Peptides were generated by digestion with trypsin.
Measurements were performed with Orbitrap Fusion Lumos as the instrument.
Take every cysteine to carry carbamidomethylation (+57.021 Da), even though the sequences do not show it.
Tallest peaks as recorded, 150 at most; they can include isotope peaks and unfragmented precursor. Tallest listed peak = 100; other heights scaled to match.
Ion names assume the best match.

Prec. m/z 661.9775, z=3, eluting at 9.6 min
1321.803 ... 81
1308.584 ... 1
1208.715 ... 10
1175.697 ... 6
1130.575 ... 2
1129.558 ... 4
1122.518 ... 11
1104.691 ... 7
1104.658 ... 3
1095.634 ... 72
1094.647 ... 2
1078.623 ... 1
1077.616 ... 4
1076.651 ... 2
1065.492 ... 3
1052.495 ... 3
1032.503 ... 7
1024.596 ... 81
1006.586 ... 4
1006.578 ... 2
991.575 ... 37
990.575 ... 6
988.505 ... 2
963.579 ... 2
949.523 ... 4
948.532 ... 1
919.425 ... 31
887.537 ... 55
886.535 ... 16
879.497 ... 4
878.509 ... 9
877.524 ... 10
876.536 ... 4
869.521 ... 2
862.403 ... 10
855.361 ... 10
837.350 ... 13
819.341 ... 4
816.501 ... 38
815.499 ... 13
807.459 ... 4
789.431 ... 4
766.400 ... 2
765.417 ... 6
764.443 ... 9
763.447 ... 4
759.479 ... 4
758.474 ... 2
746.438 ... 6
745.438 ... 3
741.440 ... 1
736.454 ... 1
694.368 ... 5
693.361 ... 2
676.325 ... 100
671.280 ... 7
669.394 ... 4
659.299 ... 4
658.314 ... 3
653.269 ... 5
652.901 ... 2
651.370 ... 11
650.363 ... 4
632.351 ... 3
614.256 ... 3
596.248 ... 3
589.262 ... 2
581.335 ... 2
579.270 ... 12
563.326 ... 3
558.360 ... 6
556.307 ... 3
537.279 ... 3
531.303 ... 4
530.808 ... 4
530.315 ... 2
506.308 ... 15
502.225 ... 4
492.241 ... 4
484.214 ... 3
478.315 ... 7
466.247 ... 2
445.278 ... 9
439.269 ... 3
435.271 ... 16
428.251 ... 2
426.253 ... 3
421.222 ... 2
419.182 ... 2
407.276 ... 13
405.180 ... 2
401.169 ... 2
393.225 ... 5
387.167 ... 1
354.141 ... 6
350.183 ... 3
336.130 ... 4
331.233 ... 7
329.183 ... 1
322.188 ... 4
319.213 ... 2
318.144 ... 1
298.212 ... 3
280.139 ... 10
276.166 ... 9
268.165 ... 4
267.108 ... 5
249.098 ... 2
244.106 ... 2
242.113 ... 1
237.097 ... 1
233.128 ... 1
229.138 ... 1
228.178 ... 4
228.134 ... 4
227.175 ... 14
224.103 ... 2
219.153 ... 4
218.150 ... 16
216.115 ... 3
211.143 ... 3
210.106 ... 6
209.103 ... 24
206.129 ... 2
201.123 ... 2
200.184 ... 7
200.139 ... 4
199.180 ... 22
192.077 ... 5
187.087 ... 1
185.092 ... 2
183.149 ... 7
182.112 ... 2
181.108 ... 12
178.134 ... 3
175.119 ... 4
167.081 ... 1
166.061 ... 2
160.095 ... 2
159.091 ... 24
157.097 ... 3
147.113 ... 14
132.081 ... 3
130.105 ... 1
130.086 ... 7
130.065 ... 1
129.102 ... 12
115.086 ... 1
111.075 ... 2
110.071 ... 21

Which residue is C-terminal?
Arginine, symbol R.

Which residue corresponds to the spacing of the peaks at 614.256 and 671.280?
Gap 57.024: glycine (G), residue mass 57.021.

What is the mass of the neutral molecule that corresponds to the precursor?
The calculation (m/z − 1.00728) × 3 returns 1982.911 Da.

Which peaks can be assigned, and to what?
y1 +R (175.12); y2 +T (276.17); y4 +SE (492.24); y5 +S (579.27); y6 +P (676.33); y7 +W (862.40); y8 +G (919.43); y9 +L (1032.50); y10 +P (1129.56); b2 +EH (267.11); b3 +S (354.14); b5 +PY (614.26); b6 +G (671.28); b8 +PS (855.36); b10 +PL (1065.49); b11 +G (1122.52); y6-H2O (658.31); y6-NH3 (659.30); b2-H2O (249.10); b3-H2O (336.13); b5-H2O (596.25); b6-H2O (653.27); b8-H2O (837.35); b8-H2O++ (419.18); int(GPS-H2O) (224.10); int(GPS) (242.11); int(PLG) (268.17); int(PYG) (318.14); int(PSSE) (401.17); int(PYGPS) (502.23); immonium H (110.07); immonium W (159.09); immonium H iso1 (111.08); immonium W iso1 (160.10)

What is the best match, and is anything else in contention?
EHSPYGPSPLGWPSSETR (99%)

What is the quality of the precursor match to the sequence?
-0.8 ppm, based on a calculated m/z of 661.9780.

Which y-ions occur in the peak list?
y1, y2, y4, y5, y6, y7, y8, y9 and y10.